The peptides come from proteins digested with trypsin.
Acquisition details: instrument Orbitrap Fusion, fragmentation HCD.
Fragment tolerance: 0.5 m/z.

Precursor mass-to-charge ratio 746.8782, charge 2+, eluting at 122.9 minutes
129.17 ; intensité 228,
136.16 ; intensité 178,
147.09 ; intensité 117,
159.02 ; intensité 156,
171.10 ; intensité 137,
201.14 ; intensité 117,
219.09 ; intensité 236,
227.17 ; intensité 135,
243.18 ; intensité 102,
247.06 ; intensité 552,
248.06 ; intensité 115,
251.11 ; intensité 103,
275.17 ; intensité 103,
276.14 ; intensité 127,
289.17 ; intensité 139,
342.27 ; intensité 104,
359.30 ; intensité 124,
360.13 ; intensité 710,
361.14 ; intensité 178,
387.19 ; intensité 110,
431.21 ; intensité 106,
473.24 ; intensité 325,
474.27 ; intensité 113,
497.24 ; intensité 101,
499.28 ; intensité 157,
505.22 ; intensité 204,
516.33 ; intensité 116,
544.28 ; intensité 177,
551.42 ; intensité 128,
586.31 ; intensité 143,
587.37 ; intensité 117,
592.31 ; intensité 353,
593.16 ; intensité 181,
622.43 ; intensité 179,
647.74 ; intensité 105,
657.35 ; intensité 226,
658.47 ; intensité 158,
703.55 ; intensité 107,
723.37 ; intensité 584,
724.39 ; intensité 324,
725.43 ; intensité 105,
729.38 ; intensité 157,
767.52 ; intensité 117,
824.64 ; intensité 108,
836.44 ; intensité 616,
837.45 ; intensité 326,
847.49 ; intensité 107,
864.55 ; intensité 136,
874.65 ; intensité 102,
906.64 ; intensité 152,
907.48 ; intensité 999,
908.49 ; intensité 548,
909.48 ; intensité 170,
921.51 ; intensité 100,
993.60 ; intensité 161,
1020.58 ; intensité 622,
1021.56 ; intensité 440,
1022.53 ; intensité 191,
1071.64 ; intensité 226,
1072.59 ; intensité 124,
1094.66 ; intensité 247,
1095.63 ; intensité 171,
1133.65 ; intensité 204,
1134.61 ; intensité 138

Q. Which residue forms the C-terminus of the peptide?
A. Arginine, R.

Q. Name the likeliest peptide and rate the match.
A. DMLLLALMSSENR
Estimated probability: 0.99

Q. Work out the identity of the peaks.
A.
a2: 219.09
b2: 247.06
y2: 289.17
b3-H2O: 342.27
b3: 360.13
b3 isotope: 361.14
b4: 473.24
b4 isotope: 474.27
y4: 505.22
b5: 586.31
y5: 592.31
y5 isotope: 593.16
b6: 657.35
y6: 723.37
y6 isotope: 724.39
y7: 836.44
y7 isotope: 837.45
y8: 907.48
y8 isotope: 908.49
y9: 1020.58
y9 isotope: 1021.56
y10: 1133.65
y10 isotope: 1134.61

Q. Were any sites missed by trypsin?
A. None.

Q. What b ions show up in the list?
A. b2, b3, b4, b5 and b6.

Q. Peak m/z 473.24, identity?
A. m/z 473.24 is identified as b4, representing the first 4 residues (DMLL), charge 1+.